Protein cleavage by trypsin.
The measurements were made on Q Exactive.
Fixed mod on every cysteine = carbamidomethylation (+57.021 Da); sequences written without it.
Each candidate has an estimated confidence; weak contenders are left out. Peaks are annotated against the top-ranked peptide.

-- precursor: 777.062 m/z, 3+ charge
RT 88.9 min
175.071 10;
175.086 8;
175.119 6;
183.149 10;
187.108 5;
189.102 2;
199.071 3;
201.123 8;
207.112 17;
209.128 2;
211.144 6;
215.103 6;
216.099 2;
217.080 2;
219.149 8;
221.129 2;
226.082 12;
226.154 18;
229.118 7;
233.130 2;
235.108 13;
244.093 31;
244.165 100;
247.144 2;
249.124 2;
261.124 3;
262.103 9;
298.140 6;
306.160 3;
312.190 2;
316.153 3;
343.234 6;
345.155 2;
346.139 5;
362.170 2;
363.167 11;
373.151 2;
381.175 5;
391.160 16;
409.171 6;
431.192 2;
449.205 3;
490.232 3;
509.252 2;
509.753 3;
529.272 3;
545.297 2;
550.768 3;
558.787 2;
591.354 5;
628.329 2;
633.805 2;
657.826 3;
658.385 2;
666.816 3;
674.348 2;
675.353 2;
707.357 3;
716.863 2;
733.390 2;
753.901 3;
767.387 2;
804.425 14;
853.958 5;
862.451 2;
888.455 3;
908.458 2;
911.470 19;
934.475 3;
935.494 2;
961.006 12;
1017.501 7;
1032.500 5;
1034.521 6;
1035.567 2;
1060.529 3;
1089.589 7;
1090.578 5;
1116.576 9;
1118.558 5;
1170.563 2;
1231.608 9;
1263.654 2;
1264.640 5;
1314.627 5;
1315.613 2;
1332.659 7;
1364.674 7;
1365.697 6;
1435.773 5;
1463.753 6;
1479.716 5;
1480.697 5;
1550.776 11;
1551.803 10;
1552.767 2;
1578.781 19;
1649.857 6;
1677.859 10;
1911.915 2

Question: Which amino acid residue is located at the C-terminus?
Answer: It is lysine (K).

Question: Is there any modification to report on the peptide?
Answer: No, nothing to report.

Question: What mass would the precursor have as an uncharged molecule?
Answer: 2328.164 Da, obtained as 3 × (m/z − 1.00728).

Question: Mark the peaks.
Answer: {"y2": 244.165, "y3": 343.234, "y5": 591.354, "y13 2+": 753.901, "y14 2+": 804.425, "y15 2+": 853.958, "y16 2+": 911.470, "y17 2+": 961.006, "b2": 175.071, "b3": 262.103, "b4": 409.171, "y2-H2O": 226.154, "b3-H2O": 244.093, "b4-H2O": 391.160, "b5-H2O": 490.232, "b10-H2O 2+": 509.753, "a4": 381.175, "int(FVD)": 362.170, "int(SFVD)": 449.205}

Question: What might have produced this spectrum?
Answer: SSSFVDVTGRPYVEVDTFVPK (firm)

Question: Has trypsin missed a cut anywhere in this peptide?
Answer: No, none.

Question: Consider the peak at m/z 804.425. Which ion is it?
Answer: m/z 804.425 represents y14 2+, namely the last 14 residues (TGRPYVEVDTFVPK), charge 2+.